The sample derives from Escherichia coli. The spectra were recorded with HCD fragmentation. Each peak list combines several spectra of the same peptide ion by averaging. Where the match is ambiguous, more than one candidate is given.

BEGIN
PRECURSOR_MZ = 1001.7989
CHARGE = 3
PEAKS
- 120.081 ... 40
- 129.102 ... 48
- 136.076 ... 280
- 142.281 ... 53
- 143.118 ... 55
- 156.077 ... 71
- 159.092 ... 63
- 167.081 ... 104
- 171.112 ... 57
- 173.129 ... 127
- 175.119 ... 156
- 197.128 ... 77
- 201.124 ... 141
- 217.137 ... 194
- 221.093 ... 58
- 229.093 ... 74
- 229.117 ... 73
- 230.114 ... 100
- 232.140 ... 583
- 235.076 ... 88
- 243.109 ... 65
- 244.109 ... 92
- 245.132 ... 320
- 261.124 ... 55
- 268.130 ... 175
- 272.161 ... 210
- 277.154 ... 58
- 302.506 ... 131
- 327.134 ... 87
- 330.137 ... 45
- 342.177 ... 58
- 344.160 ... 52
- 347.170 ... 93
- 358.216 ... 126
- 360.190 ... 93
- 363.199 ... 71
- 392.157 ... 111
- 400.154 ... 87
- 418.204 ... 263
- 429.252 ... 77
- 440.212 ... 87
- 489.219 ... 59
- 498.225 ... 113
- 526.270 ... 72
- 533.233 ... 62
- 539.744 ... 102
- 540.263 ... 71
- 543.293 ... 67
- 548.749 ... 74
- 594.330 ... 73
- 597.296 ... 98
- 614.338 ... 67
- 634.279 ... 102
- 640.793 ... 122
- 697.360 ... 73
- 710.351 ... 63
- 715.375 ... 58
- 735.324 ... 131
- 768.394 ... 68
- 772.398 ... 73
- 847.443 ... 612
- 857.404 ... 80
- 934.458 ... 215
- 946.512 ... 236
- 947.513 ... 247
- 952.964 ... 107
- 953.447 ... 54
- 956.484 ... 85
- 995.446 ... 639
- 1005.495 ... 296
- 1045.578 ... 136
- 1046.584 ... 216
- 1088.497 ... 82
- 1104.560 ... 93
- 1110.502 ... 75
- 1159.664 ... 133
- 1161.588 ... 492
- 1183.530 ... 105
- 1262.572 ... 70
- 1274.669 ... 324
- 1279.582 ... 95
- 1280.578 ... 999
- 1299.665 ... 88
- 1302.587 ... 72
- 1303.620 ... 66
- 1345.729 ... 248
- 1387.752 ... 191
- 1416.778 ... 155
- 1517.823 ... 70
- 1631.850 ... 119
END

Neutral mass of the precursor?
3002.375 Da [(m/z − 1.00728) × 3].

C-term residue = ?
Residue: arginine (R).

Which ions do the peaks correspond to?
136.076	immonium Y
173.129	int. SI-CO
175.119	y1
201.124	int. SI
217.137	a2
221.093	int. YG
229.093	int. GGN
230.114	int. ATG
232.140	y2
245.132	b2
261.124	int. PY
277.154	int. IY
330.137	y3-NH3
342.177	int. GGNL
344.160	int. NATG
347.170	y3
358.216	b3
392.157	int. YGGN
418.204	y4
429.252	b4
489.219	y9-H2O^2
498.225	y9^2
526.270	b5-NH3
533.233	y5
539.744	y10-H2O^2
543.293	b5
548.749	y10^2
614.338	b6
634.279	y6
640.793	y12^2
715.375	b7
735.324	y7
772.398	b8
995.446	y9
1088.497	b11-H2O
1183.530	y11
1262.572	y12-H2O
1280.578	y12

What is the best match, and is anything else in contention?
MLIANATGC[+57.0215]SSIYGGNLPSTPYTTDAN[+0.9840]GR [99%]

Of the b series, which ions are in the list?
b2, b3, b4, b5, b6, b7 and b8.